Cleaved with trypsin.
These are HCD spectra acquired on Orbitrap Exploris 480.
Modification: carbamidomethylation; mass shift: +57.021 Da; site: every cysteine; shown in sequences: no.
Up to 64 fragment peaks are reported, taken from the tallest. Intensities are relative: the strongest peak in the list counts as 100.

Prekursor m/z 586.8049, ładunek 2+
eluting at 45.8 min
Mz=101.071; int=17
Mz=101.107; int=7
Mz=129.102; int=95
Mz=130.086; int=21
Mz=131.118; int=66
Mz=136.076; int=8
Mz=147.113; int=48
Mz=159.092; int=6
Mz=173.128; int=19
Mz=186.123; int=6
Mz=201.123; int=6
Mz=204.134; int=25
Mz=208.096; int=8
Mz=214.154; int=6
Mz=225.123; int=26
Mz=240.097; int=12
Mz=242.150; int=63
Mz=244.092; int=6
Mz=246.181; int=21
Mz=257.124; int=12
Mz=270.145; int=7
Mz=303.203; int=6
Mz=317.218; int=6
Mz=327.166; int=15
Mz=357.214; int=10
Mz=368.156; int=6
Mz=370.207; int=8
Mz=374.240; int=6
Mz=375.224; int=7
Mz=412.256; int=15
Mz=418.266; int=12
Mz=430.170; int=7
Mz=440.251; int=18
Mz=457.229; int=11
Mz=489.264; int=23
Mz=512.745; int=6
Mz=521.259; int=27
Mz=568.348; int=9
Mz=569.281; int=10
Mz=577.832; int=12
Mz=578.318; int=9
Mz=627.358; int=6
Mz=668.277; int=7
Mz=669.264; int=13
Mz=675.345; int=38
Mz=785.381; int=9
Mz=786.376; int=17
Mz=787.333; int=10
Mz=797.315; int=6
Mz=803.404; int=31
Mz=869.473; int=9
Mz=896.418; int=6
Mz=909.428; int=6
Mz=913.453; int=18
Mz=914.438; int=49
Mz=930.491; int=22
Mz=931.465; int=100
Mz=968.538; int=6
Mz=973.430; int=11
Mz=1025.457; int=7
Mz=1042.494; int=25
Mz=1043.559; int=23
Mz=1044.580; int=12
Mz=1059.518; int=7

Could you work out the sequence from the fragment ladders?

Since the precursor at m/z 586.8049 has charge 2+, its neutral mass is 1171.595 Da.

y series, read from the C-terminus, beginning at water plus a proton (19.018):
y1 147.113: +128.095 = K
y2 246.181: +99.068 = V
y3 375.224: +129.043 = E
y4 489.264: +114.040 = N
y5 675.345: +186.081 = W
y6 803.404: +128.059 = Q
y7 931.465: +128.061 = Q
y8 1059.518: +128.053 = Q
Step from the final y ion to the whole peptide (MH+): 113.08 = L/I

b series read N-terminus first; origin at a proton (1.007):
b2 242.150: +241.143 = tentatively L/I + Q, order unknown
b3 370.207: +128.057 = Q

We match the spectrum to LQQQWNEVK, calculated mass 1171.599 Da. Note that the steps do not separate L from I.

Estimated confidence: 99%
Peak identities:
y7: 931.465
y1-H2O: 129.102
b2: 242.150
y7-NH3: 914.438
y1: 147.113
y5: 675.345
y6: 803.404
y8-H2O++: 521.259
b2-NH3: 225.123
y8-NH3: 1042.494
y4: 489.264
y1-NH3: 130.086
y2: 246.181
y7-H2O: 913.453
y6-NH3: 786.376
Imm-Q: 101.071
internal QQ: 257.124
y7-H2O++: 457.229
y3-H2O: 357.214
b3: 370.207
y3: 375.224
internal WNE: 430.170
y8: 1059.518
Imm-K: 101.107
a2: 214.154
internal NE: 244.092
b7-H2O: 909.428
Imm-W: 159.092
Probably mixed in: KLDEAIQAVGK, 2+, precursor 586.34. Ions: y2 204.134, y3 303.203, y4 374.240, b8 869.473, y9 930.491, b9 968.538